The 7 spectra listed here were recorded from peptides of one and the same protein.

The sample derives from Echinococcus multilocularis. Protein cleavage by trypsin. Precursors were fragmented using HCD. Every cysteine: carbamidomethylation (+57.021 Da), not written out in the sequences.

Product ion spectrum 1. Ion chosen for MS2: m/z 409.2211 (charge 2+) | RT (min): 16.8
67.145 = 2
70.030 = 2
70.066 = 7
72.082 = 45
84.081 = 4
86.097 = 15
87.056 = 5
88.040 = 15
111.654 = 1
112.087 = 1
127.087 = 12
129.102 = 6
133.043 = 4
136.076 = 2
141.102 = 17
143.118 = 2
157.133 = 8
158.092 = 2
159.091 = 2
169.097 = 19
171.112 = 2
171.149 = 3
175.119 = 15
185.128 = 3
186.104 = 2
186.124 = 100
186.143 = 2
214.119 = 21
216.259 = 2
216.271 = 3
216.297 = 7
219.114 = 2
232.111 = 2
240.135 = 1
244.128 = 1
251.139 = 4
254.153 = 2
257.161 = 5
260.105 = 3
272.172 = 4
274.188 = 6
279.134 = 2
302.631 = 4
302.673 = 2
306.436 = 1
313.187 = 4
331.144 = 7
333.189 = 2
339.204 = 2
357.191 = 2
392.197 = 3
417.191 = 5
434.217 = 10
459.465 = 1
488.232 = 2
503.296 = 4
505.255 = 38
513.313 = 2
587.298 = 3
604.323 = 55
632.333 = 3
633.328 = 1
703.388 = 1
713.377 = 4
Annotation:
* 175.119 = y1 +R
* 274.188 = y2 +V
* 434.217 = y3 +C
* 505.255 = y4 +A
* 604.323 = y5 +V
* 703.388 = y6 +V
* 214.119 = b2 +NV
* 313.187 = b3 +V
* 158.092 = y1-NH3
* 257.161 = y2-NH3
* 417.191 = y3-NH3
* 488.232 = y4-NH3
* 587.298 = y5-NH3
* 87.056 = a1
* 186.124 = a2
* 143.118 = VA-CO internal
* 171.112 = VA internal
* 232.111 = CV-CO internal
* 260.105 = CV internal
* 331.144 = VAC internal
* 72.082 = V immonium
* 112.087 = R-NH3 immonium
* 133.043 = C(cam) immonium
Call: NVVACVR (0.99)

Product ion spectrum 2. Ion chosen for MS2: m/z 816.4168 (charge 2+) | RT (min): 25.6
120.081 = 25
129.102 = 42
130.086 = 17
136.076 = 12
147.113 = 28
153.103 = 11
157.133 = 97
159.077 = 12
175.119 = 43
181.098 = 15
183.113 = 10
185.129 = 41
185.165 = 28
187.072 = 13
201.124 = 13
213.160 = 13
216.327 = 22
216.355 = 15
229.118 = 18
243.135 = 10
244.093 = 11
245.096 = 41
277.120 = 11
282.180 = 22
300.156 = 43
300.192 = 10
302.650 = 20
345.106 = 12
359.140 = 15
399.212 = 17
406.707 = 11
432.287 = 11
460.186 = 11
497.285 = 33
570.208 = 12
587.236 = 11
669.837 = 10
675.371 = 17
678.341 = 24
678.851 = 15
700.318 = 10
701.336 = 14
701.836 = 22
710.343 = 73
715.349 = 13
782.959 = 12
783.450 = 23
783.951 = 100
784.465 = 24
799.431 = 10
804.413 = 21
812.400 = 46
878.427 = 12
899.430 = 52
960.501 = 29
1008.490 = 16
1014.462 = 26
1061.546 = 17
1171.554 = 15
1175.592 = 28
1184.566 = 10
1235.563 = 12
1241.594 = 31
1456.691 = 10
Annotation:
* 147.113 = y1 +K
* 432.287 = y4 +TAL
* 675.371 = y7 +GGE
* 804.413 = y8 +E
* 960.501 = y10 +GV
* 1061.546 = y11 +T
* 1175.592 = y12 +N
* 710.343 = y14 2+ +PM[+15.9949]
* 213.160 = b2 +VL
* 129.102 = y1-H2O
* 130.086 = y1-NH3
* 678.341 = y14-CH4SO 2+
* 701.336 = y14-H2O 2+
* 701.836 = y14-NH3 2+
* 185.165 = a2
* 244.093 = EGG internal
* 359.140 = PM[+15.9949]N internal
* 460.186 = PM[+15.9949]NT internal
Call: VLPM[+15.9949]NTGVEGGETALK (0.99)

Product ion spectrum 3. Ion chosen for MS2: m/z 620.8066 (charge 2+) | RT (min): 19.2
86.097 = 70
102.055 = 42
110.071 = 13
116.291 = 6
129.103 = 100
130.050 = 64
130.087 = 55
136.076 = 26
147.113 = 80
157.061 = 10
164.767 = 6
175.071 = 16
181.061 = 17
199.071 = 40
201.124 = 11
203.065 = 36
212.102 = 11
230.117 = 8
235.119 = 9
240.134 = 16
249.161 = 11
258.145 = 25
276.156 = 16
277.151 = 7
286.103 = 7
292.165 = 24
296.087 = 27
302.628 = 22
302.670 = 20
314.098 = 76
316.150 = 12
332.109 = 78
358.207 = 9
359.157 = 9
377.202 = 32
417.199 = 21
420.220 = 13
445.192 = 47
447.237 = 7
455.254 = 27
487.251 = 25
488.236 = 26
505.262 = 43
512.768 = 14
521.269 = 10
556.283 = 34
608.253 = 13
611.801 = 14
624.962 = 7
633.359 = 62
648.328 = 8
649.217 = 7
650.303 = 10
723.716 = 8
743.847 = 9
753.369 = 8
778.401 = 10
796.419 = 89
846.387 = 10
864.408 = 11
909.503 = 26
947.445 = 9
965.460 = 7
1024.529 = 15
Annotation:
* 147.113 = y1 +K
* 276.156 = y2 +E
* 377.202 = y3 +T
* 505.262 = y4 +Q
* 633.359 = y5 +K
* 796.419 = y6 +Y
* 909.503 = y7 +L
* 455.254 = y7 2+
* 1024.529 = y8 +D
* 512.768 = y8 2+
* 556.283 = y9 2+ +S
* 130.050 = b1 +[+42.0106]-S
* 332.109 = b3 +SD
* 445.192 = b4 +L
* 608.253 = b5 +Y
* 864.408 = b7 +KQ
* 965.460 = b8 +T
* 129.103 = y1-H2O
* 130.087 = y1-NH3
* 258.145 = y2-H2O
* 487.251 = y4-H2O
* 488.236 = y4-NH3
* 778.401 = y6-H2O
* 199.071 = b2-H2O
* 314.098 = b3-H2O
* 947.445 = b8-H2O
* 102.055 = a1
* 417.199 = a4
* 611.801 = precursor-H2O 2+
* 175.071 = SD-CO internal
* 203.065 = SD internal
* 292.165 = YK internal
* 316.150 = SDL internal
* 358.207 = KQT internal
* 359.157 = QTE internal
* 521.269 = YKQT internal
* 86.097 = L/I immonium
* 136.076 = Y immonium
Call: [+42.0106]-SSDLYKQTEK (0.99)

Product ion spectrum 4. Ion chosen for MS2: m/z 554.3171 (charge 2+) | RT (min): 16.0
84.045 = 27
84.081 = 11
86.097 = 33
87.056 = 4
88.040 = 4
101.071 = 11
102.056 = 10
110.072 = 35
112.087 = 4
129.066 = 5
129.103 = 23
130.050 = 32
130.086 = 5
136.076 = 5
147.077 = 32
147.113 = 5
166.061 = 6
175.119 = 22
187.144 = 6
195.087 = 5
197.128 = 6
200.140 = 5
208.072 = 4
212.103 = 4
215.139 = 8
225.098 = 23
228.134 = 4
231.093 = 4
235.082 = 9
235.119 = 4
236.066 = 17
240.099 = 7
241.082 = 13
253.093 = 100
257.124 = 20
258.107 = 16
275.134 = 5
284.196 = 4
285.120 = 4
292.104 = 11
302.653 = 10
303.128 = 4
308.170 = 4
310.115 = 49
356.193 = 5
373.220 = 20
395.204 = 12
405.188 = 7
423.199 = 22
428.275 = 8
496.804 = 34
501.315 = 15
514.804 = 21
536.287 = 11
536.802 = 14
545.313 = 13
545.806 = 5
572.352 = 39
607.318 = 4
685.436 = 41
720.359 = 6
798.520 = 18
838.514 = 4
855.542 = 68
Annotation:
* 175.119 = y1 +R
* 373.220 = y3 +PT
* 501.315 = y4 +K
* 572.352 = y5 +A
* 685.436 = y6 +L
* 798.520 = y7 +L
* 855.542 = y8 +G
* 428.275 = y8 2+
* 496.804 = y9 2+ +H
* 253.093 = b2 +DH
* 310.115 = b3 +G
* 423.199 = b4 +L
* 536.287 = b5 +L
* 607.318 = b6 +A
* 356.193 = y3-NH3
* 838.514 = y8-NH3
* 235.082 = b2-H2O
* 292.104 = b3-H2O
* 405.188 = b4-H2O
* 88.040 = a1
* 225.098 = a2
* 395.204 = a4
* 545.313 = precursor-H2O 2+
* 545.806 = precursor-NH3 2+
* 195.087 = HG internal
* 200.140 = AK internal
* 284.196 = GLL internal
* 308.170 = HGL internal
* 84.081 = K-NH3 immonium
* 86.097 = L/I immonium
* 110.072 = H immonium
* 112.087 = R-NH3 immonium
Call: DHGLLAKPTR (0.99)

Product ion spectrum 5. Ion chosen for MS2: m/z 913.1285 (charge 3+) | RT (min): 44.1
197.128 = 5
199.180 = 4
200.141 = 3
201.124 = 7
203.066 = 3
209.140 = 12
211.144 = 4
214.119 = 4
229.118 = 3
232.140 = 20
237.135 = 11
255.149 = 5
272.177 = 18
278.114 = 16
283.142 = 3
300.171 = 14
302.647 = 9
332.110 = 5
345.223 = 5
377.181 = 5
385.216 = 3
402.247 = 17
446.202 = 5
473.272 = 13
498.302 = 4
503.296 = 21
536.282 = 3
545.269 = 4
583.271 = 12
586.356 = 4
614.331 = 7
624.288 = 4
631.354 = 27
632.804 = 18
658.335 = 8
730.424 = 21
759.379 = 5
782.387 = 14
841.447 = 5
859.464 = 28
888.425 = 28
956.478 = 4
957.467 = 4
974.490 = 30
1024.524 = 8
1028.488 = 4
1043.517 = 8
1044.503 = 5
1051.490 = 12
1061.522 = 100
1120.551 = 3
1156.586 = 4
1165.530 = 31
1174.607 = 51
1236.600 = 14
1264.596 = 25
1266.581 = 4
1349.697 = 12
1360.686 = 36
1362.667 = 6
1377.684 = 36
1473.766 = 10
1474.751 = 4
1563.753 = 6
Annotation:
* 232.140 = y2 +GR
* 345.223 = y3 +L
* 402.247 = y4 +G
* 503.296 = y5 +T
* 631.354 = y6 +Q
* 730.424 = y7 +V
* 859.464 = y8 +E
* 974.490 = y9 +D
* 1061.522 = y10 +S
* 1174.607 = y11 +I
* 1360.686 = y12 +W
* 1473.766 = y13 +L
* 385.216 = b3 +VRE
* 498.302 = b4 +L
* 658.335 = b5 +C
* 759.379 = b6 +T
* 888.425 = b7 +E
* 1051.490 = b8 +Y
* 1165.530 = b9 +N
* 583.271 = b9 2+
* 1264.596 = b10 +V
* 632.804 = b10 2+
* 1377.684 = b11 +L
* 1563.753 = b12 +W
* 782.387 = b12 2+
* 614.331 = y6-NH3
* 841.447 = y8-H2O
* 956.478 = y9-H2O
* 957.467 = y9-NH3
* 1043.517 = y10-H2O
* 1044.503 = y10-NH3
* 1156.586 = y11-H2O
* 624.288 = b10-NH3 2+
* 1236.600 = a10
* 1349.697 = a11
* 201.124 = IS internal
* 203.066 = SD internal
* 214.119 = NV internal
* 229.118 = EV internal
* 272.177 = LW-CO internal
* 278.114 = YN internal
* 300.171 = LW internal
* 332.110 = SDE internal
* 377.181 = YNV internal
Call: VRELCTEYNVLWISDEVQTGLGR (0.99)

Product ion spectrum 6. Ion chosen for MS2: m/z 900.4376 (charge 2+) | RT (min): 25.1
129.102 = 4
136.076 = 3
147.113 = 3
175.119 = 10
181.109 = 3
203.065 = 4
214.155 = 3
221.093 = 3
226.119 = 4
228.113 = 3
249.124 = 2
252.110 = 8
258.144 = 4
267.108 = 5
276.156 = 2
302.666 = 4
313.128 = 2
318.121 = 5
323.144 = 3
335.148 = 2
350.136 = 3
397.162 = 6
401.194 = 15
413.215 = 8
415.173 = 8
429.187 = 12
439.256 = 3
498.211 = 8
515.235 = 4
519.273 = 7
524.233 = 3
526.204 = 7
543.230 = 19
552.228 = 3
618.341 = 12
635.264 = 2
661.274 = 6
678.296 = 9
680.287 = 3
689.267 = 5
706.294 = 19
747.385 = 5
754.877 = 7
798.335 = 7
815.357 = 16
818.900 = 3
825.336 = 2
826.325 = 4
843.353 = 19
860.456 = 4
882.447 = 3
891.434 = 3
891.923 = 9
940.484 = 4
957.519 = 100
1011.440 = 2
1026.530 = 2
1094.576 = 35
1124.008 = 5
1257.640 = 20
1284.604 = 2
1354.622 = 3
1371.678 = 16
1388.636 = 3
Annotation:
* 175.119 = y1 +R
* 335.148 = y2 +C
* 519.273 = y4 +AL
* 618.341 = y5 +V
* 747.385 = y6 +E
* 860.456 = y7 +I
* 957.519 = y8 +P
* 1094.576 = y9 +H
* 1257.640 = y10 +Y
* 1371.678 = y11 +N
* 754.877 = y12 2+ +H
* 818.900 = y14 2+ +GA
* 221.093 = b2 +YG
* 429.187 = b4 +AH
* 543.230 = b5 +N
* 706.294 = b6 +Y
* 843.353 = b7 +H
* 318.121 = y2-NH3
* 940.484 = y8-NH3
* 526.204 = b5-NH3
* 689.267 = b6-NH3
* 825.336 = b7-H2O
* 826.325 = b7-NH3
* 401.194 = a4
* 515.235 = a5
* 678.296 = a6
* 815.357 = a7
* 891.434 = precursor-H2O 2+
* 891.923 = precursor-NH3 2+
* 252.110 = HN internal
* 323.144 = AHN internal
* 415.173 = HNY internal
* 439.256 = PIEV internal
* 552.228 = HNYH internal
* 136.076 = Y immonium
Call: YGAHNYHPIEVALCR (0.99)

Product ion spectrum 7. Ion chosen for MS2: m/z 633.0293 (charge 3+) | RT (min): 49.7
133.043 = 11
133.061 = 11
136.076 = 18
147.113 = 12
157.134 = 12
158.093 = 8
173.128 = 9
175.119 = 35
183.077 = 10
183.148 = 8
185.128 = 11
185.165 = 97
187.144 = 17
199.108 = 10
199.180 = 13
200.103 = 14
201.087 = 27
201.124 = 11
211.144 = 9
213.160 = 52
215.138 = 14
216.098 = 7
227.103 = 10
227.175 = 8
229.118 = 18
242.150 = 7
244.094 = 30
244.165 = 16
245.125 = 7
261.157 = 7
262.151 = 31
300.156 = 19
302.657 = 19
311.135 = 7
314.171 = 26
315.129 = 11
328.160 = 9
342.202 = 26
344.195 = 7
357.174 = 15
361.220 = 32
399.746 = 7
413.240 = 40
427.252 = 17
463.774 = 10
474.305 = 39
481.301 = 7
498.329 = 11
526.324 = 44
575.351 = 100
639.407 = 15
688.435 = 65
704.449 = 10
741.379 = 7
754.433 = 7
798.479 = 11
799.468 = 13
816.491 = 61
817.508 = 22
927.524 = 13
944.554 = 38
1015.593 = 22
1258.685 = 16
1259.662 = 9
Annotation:
* 175.119 = y1 +R
* 262.151 = y2 +S
* 361.220 = y3 +V
* 474.305 = y4 +L
* 575.351 = y5 +T
* 688.435 = y6 +L
* 816.491 = y7 +Q
* 944.554 = y8 +Q
* 1015.593 = y9 +A
* 1258.685 = y11 +DQ
* 213.160 = b2 +IV
* 342.202 = b3 +E
* 413.240 = b4 +A
* 526.324 = b5 +L
* 639.407 = b6 +I
* 754.433 = b7 +D
* 158.093 = y1-NH3
* 245.125 = y2-NH3
* 344.195 = y3-NH3
* 798.479 = y7-H2O
* 799.468 = y7-NH3
* 399.746 = y7-H2O 2+
* 927.524 = y8-NH3
* 463.774 = y8-H2O 2+
* 185.165 = a2
* 498.329 = a5
* 157.134 = AL-CO internal
* 183.077 = EA-H2O internal
* 185.128 = AL internal
* 187.144 = LT-CO internal
* 199.180 = LI-CO internal
* 200.103 = QA internal
* 201.087 = EA internal
* 201.124 = VE-CO internal
* 215.138 = LT internal
* 216.098 = DQ-CO internal
* 227.175 = LI internal
* 229.118 = VE internal
* 242.150 = QL internal
* 244.094 = DQ internal
* 300.156 = VEA internal
* 314.171 = EAL internal
* 315.129 = DQA internal
* 328.160 = QAQ internal
* 357.174 = IDQ internal
* 427.252 = EALI internal
Call: IVEALIDQAQQLTLVSR (0.99)

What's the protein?
Ornithine aminotransferase (EmuJ_001032200, U6I0U1).

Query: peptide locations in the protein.
SSDLYKQTEK (2-11), YGAHNYHPIEVALCR (22-36), IVEALIDQAQQLTLVSR (69-85), VLPMNTGVEGGETALK (108-123), VRELCTEYNVLWISDEVQTGLGR (221-243), NVVACVR (338-344), DHGLLAKPTR (369-378).

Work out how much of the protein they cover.
98 of 412 residues covered (24%).